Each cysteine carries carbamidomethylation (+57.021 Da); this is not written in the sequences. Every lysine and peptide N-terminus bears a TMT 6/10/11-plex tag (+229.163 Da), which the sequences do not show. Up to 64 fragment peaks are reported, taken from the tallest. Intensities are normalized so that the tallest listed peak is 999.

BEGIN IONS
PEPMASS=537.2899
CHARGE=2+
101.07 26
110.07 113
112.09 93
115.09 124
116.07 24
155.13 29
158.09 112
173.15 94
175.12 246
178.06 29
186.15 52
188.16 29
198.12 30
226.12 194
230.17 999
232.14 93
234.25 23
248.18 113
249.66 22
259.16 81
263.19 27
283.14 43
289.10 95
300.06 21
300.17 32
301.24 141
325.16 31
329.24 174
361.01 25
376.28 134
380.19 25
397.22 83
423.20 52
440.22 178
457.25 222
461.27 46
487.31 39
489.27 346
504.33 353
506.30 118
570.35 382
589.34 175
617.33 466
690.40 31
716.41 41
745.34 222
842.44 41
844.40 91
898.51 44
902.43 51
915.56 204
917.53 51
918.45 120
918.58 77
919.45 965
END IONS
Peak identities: {"101.07": "immonium Q", "112.09": "immonium R-NH3", "158.09": "y(1)-NH3+", "175.12": "y(1)+", "230.17": "tag ion", "232.14": "y(2)+", "283.14": "int(PQG)", "301.24": "a(1)+", "329.24": "b(1)+", "440.22": "y(4)-NH3+", "457.25": "y(4)+", "461.27": "a(2)+", "489.27": "b(2)+", "589.34": "a(3)+", "617.33": "b(3)+", "745.34": "y(6)+", "842.44": "b(5)+"}
Proposed peptides: {"VCQPQGR": "95%"}
Modifications: only the fixed ones; Calculated mass: 1072.5651 Da; Mass error: +0.2 ppm; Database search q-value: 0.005; Organism: Homo sapiens; Neutral mass: 1072.565 Da; Specificity: one end was not made by the enzyme

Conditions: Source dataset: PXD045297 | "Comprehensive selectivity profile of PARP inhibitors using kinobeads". Source species: Homo sapiens. Sample details: material: lysate mix of HEK293, K-562, HepG2 cells and placenta; method: kinobeads pull-down, TMT labelled. The peptides come from proteins digested with trypsin.